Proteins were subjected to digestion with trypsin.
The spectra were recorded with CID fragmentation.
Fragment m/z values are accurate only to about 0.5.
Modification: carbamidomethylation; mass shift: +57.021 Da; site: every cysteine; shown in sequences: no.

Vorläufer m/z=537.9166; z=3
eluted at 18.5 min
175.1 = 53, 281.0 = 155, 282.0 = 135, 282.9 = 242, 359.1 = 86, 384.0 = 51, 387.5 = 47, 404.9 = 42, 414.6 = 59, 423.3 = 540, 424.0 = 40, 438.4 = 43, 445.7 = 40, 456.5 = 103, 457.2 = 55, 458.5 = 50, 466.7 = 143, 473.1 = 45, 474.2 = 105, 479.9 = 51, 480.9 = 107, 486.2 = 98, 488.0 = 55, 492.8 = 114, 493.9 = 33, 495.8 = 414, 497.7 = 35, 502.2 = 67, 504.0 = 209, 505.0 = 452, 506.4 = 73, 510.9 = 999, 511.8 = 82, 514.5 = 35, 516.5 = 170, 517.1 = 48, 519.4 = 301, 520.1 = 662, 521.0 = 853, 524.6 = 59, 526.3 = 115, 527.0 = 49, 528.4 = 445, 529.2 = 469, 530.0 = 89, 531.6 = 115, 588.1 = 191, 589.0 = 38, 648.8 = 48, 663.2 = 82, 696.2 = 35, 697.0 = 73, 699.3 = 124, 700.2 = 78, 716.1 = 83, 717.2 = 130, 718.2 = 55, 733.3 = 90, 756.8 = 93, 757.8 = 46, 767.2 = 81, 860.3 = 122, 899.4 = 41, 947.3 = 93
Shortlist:
1. VDTHIHAAACM(ox)NQK: 90%
Modifications: oxidation on M11
Precursor mass error: -0.9 ppm
Share of listed intensity explained: 17%
Backbone bonds with an ion: 6 of 13
Observed mass: 1610.728 Da
Ions assigned:
423.3	b8^2
466.7	y12^3
505.0	y13^3
530.0	b10-H2O^2
648.8	y11^2
696.2	y5
699.3	y12^2
733.3	b13^2
756.8	y13^2
767.2	y6